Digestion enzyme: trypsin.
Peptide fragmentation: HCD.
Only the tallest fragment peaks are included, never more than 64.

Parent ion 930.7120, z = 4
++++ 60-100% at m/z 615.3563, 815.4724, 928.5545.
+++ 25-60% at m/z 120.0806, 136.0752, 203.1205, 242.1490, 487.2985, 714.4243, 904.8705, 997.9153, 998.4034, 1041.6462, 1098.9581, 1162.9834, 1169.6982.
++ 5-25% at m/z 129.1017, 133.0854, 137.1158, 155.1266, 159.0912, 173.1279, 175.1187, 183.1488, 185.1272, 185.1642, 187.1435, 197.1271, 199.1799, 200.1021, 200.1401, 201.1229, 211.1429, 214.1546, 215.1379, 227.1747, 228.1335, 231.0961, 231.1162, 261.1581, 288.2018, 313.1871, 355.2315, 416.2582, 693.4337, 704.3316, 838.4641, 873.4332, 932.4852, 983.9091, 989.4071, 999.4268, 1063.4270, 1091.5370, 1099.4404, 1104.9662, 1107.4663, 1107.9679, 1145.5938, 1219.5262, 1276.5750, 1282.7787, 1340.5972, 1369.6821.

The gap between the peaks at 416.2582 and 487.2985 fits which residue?
The separation is 71.0403, consistent with alanine (A) at residue mass 71.0371.

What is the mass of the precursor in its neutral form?
3718.819 Da; that is (m/z − 1.00728) times 4.

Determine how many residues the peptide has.
Length: 31 residues.

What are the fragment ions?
{"y1+": 175.1187, "y2+": 288.2018, "y3+": 416.2582, "y4+": 487.2985, "y5+": 615.3563, "y6+": 714.4243, "y7+": 815.4724, "y8+": 928.5545, "y9+": 1041.6462, "y10+": 1169.6982, "y11+": 1282.7787, "b2+": 231.1162, "b15++": 904.8705, "b16++": 997.9153, "b17++": 1063.4270, "b18++": 1098.9581, "b19++": 1162.9834, "b20++": 1219.5262, "a2+": 203.1205, "internal TV-CO": 173.1279, "internal LT-CO": 187.1435, "internal LT-H2O": 197.1271, "internal IL-CO": 199.1799, "internal AQ": 200.1021, "internal VQ-CO": 200.1401, "internal TV": 201.1229, "internal QI-CO": 214.1546, "internal LT": 215.1379, "internal IL": 227.1747, "internal VQ": 228.1335, "internal TE": 231.0961, "internal QI": 242.1490, "internal AQI": 313.1871, "internal QIL": 355.2315, "W immonium": 159.0912}

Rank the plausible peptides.
MVLTEMPHHSEEEEEWMAQILQILTVQAQLR
Confidence in the match: secure, 99%
Other contenders: none